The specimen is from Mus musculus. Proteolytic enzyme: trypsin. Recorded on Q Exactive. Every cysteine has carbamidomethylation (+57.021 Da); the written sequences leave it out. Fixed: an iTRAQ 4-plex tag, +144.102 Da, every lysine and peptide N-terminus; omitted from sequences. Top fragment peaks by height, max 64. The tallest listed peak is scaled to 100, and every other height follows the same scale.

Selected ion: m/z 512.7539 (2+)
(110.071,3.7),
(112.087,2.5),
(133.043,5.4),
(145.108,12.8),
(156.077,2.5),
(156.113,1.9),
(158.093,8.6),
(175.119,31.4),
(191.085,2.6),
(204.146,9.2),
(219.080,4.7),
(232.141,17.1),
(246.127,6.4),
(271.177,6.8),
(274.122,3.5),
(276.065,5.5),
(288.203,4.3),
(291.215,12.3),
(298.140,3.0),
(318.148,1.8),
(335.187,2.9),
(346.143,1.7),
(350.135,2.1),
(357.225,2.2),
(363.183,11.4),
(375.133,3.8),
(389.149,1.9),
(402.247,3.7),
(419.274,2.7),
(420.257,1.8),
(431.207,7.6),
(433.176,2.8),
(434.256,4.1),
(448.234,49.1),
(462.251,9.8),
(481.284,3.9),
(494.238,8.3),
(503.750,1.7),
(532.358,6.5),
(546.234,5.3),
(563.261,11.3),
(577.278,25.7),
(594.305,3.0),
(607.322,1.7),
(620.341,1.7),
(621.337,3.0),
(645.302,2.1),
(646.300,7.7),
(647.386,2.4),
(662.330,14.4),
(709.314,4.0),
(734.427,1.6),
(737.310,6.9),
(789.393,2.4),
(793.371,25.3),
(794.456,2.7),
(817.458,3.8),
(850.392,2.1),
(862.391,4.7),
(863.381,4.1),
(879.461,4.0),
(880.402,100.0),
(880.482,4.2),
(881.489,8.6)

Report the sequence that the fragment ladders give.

The precursor ion (m/z 512.7539, charge 2+) has a neutral mass of 1023.493 Da.

y series, C-terminal end first, starting from the mass of water plus a proton (19.018):
y1 175.119: +156.101 = R
y2 288.203: +113.084 = L/I
y3 448.234: +160.031 = C(+57.02)
y4 563.261: +115.027 = D
y5 662.330: +99.069 = V
y6 793.371: +131.041 = M
Step from the final y ion to the whole peptide (MH+): 231.13 = S with the terminal +144.10

Start at 1.007 (a proton) and follow the b series from the N-terminus:
b1 232.141: +231.134 = S with the terminal +144.10
b2 363.183: +131.042 = M
b3 462.251: +99.068 = V
b4 577.278: +115.027 = D
b5 737.310: +160.032 = C(+57.02)
b6 850.392: +113.082 = L/I
Between the last b ion and the whole peptide (MH+ - H2O): 156.10 = R

For the matched peptide, SMVDCLR, the calculated mass is 1023.496 Da. The steps do not tell L from I, so the letters chosen there are not shown by the ladders.

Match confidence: confident, 99%
Fragment matches: 112.087: Imm-R-NH3; 133.043: Imm-C(cam); 145.108: cleaved tag; 158.093: y1-NH3; 175.119: y1; 204.146: a1; 232.141: b1; 246.127: internal-CL-CO; 271.177: y2-NH3; 274.122: internal-CL; 276.065: internal-DC; 288.203: y2; 335.187: a2; 346.143: internal-MVD; 363.183: b2; 375.133: internal-VDC; 389.149: internal-DCL; 431.207: y3-NH3; 434.256: a3; 448.234: y3; 462.251: b3; 503.750: precursor-H2O^2; 546.234: y4-NH3; 563.261: y4; 577.278: b4; 645.302: y5-NH3; 662.330: y5; 709.314: a5; 737.310: b5; 793.371: y6; 850.392: b6